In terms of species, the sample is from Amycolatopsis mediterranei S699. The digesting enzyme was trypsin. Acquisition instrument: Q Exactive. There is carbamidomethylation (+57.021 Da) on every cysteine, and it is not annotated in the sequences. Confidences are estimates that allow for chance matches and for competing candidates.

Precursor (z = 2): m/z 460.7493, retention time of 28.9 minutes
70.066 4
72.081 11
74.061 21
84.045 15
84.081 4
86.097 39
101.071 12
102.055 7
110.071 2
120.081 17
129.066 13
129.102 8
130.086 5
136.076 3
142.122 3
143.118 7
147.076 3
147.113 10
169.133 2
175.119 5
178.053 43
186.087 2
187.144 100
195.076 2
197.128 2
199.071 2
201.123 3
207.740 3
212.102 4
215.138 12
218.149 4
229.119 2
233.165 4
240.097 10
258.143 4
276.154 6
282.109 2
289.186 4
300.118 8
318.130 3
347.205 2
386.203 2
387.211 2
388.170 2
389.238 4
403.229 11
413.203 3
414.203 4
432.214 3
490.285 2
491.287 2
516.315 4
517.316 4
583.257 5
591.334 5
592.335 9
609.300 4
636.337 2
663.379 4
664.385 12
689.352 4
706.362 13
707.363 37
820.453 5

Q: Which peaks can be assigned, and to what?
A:
m/z 147.113: y1
m/z 276.154: y2
m/z 389.238: y3
m/z 490.285: y4
m/z 591.334: y5
m/z 706.362: y6
m/z 215.138: b2
m/z 129.102: y1-H2O
m/z 130.086: y1-NH3
m/z 258.143: y2-H2O
m/z 197.128: b2-H2O
m/z 413.203: b4-H2O
m/z 74.061: a1
m/z 187.144: a2
m/z 201.123: int(LD-CO)
m/z 229.119: int(LD)
m/z 300.118: int(DTT-H2O)
m/z 318.130: int(DTT)
m/z 84.045: imm E-H2O
m/z 84.081: imm K-NH3
m/z 86.097: imm L/I
m/z 102.055: imm E

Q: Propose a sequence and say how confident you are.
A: TLDTTLEK
Match confidence: high
Close rivals: none

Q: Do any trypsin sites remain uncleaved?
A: The peptide contains none.

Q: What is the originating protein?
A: uroporphyrinogen-III C-methyltransferase (RAM_02475, A0A9R0NQX2), residues 195 to 202.

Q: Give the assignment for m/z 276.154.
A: m/z: 276.154 | Ion: y2 | Description: the last 2 residues (EK), charge 1+

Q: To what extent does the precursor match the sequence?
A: The theoretical value, m/z 460.7504, yields a relative error of -2.4 ppm.